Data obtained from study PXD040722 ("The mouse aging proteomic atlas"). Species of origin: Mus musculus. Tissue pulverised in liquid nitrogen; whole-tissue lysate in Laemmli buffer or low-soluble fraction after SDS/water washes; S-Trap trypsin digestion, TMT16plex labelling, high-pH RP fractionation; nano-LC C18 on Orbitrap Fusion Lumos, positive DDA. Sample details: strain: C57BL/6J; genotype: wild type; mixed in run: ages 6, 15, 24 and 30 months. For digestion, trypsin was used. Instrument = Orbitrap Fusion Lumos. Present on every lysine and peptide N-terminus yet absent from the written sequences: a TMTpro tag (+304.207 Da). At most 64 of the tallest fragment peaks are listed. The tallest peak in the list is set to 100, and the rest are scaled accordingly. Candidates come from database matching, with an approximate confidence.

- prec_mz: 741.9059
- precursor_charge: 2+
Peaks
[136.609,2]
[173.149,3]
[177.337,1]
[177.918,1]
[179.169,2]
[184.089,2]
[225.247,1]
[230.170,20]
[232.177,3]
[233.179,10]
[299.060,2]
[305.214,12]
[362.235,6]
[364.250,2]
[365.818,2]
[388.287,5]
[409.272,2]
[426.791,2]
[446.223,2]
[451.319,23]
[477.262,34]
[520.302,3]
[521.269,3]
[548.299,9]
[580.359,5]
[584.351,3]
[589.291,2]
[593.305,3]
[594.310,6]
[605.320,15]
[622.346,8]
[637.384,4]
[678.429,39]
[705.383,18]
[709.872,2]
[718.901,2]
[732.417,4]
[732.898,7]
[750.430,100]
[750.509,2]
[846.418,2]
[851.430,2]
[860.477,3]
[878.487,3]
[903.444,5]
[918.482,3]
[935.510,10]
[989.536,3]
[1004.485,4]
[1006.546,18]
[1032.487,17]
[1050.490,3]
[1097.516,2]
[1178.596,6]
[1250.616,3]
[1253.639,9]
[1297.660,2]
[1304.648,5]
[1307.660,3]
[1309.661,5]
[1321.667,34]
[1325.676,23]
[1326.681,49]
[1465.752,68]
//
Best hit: GDAGQP(ox)GEK
Assignment confidence: 0.90
Molecular formula: C50[13C]14H105N13[15N]4O22 | Precursor error: +0.1 ppm | Intensity explained: 43% | Bonds covered: 8 of 8 | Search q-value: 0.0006 | Protein match: Collagen alpha-1(III) chain (Col3a1, P08121) | Position in protein: 923-931 | Precursor neutral mass: 1481.797 Da
Fragment matches: y4 = 750.430; b2 = 477.262; y1 = 451.319; y7 = 1006.546; b8 = 1032.487; b4 = 605.320; tag ion = 305.214; y6 = 935.510; b3 = 548.299; parent-H2O²⁺ = 732.898; b1 = 362.235; y2 = 580.359; b7 = 903.444; y3 = 637.384; y4-H2O = 732.417; y5 = 878.487; y6-NH3 = 918.482; y5-H2O = 860.477; a3 = 520.302; b6 = 846.418